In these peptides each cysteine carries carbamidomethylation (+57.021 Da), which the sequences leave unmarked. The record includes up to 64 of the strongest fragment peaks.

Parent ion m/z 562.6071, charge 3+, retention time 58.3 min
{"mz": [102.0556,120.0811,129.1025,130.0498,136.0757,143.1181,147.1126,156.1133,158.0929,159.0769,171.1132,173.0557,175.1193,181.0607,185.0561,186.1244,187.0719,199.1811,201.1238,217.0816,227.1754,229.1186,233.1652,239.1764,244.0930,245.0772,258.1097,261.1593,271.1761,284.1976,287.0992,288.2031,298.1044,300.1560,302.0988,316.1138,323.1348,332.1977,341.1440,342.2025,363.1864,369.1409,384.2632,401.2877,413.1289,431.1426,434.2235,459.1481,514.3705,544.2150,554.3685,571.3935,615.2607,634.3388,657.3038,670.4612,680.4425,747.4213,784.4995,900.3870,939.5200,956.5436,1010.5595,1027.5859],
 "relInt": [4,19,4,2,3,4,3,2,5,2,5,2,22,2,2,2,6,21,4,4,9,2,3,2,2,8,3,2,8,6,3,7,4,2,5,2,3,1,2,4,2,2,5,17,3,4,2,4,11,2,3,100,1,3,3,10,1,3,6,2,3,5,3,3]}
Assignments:
m/z 147.1126: y1 +K
m/z 363.1864: y3 +SE
m/z 434.2235: y4 +A
m/z 634.3388: y6 +SL
m/z 747.4213: y7 +I
m/z 129.1025: y1-H2O
m/z 158.0929: a2
m/z 102.0556: imm. E
m/z 120.0811: imm. F
Candidates, best first:
* NAASEGDFFISLASEK (confidence 90%)
Elemental formula: C74H112N18O27
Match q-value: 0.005
Protein: DUF4139 domain-containing protein (TPE_0016, S6A7Q9)
Location: 145-160
Precursor neutral mass: 1684.799 Da
Likely also present: LLDEGEAGDNVGLLLR, 3+, precursor 561.97. Ions: y1 175.1193, b2 227.1754, y2 288.2031, b3 342.2025, y3 401.2877, y4 514.3705, y5 571.3935, b6 657.3038, y6 670.4612, y7 784.4995, b9 900.3870, y9 956.5436, y10 1027.5859

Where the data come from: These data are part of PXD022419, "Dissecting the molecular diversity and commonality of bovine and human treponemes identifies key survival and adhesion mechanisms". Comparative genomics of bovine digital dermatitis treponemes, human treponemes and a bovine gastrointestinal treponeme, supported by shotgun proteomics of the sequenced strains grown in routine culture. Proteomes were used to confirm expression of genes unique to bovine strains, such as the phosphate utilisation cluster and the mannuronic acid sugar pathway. Experimental condition: organism: Treponema pedis; material: cell pellet. Protease used: trypsin. The mass spectrometer was Q Exactive.